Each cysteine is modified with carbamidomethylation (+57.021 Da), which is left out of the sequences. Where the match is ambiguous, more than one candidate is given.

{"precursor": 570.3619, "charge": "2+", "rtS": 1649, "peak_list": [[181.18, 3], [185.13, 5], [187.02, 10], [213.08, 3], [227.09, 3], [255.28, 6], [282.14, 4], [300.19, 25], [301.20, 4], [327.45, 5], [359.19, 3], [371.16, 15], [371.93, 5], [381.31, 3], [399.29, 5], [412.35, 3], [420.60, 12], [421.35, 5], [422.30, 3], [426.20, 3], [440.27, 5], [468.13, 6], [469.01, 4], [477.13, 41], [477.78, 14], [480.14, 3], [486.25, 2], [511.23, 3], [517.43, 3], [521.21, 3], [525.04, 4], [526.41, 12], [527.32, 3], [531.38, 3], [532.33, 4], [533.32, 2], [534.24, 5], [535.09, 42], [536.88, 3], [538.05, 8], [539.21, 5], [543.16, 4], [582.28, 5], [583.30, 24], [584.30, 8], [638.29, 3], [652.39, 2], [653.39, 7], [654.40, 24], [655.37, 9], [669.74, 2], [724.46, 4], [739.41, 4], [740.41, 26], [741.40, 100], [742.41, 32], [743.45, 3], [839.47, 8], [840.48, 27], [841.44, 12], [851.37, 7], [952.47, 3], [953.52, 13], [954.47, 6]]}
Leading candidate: SVLVSAGNVK(+4)R(+6) (confident, 99%)
Mods: a SILAC label on K10 and a heavy SILAC label on R11
Chemical formula: C42[13C]6H84[2H]4N16O15
Monoisotopic mass: 1138.7067 Da
Intensity explained: 62%
Bond coverage: 8 of 10
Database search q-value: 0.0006
Protein: Cytoplasmic dynein 1 heavy chain 1 (DYNC1H1, Q14204)
Protein's organism: Homo sapiens
Annotated peaks:
  741.40 y7
  477.13 y9++
  742.41 y7 iso1
  840.48 y8
  300.19 b3
  654.40 y6
  583.30 y5
  371.16 y7++ or a4
  953.52 y9
  841.44 y8 iso1
  420.60 y8++
  526.41 y4
  187.02 b2
  655.37 y6 iso1
  584.30 y5 iso1
  954.47 y9 iso1
  399.29 b4
  724.46 y7-NH3
  282.14 b3-H2O
  412.35 y3
  181.18 y1
  527.32 y4 iso1
  486.25 b5

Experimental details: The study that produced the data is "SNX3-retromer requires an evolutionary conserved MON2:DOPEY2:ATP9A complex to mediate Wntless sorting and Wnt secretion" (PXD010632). Derived from Homo sapiens. Experimental condition: strain: RPE-1; material: cell lysate; extract: GFP nanotrap immunoprecipitation; silac channels: GFP (light), GFP-SNX3 (medium), GFP-SNX12 (heavy). Enzyme used for proteolysis: trypsin. Fragment spectra were generated by CID and measured on LTQ Orbitrap Velos. Fragment tolerance: 0.5 m/z.